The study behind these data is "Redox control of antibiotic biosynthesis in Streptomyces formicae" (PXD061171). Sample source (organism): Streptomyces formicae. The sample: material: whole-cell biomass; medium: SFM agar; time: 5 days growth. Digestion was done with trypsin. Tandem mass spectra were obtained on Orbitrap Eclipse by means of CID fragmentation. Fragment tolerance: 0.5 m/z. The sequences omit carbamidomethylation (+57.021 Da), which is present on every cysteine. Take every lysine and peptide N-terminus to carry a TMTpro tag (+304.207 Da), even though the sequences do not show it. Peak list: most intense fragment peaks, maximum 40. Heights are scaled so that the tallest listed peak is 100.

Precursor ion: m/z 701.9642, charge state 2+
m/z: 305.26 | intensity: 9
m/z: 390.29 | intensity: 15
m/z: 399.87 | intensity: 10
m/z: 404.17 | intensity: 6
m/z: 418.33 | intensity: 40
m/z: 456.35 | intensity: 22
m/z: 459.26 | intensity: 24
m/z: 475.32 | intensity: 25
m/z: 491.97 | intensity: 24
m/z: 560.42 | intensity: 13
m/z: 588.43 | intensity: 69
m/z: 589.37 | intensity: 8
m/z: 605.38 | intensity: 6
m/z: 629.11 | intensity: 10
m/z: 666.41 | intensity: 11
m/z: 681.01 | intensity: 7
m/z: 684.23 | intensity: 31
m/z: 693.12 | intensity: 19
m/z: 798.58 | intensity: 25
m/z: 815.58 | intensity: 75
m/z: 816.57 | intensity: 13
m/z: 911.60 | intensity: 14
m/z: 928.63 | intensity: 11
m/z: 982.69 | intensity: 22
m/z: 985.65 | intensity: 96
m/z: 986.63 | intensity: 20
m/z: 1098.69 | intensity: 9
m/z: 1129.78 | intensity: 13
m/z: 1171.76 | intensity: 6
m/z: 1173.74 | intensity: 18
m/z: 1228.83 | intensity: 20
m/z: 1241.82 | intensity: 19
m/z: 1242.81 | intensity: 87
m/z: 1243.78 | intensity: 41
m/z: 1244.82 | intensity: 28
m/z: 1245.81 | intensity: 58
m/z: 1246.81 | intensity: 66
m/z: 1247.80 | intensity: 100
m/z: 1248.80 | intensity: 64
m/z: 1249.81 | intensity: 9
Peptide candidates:
1) LGLPILAFVR (90%)
Chemical formula: C62[13C]7H116N14[15N]2O14
Error: +7.6 ppm
What each peak is: y5 at 605.38, y7 at 815.58, y8 at 928.63, y9 at 985.65, b1 at 418.33, b2 at 475.32, b3 at 588.43, b5 at 798.58, b7 at 982.69, b8 at 1129.78, b9 at 1228.83, y3-NH3 at 404.17, a1 at 390.29, a3 at 560.42, b6 or y8-NH3 at 911.60, precursor-H2O++ at 693.12, b3 isotope at 589.37, y7 isotope at 816.57, y9 isotope at 986.63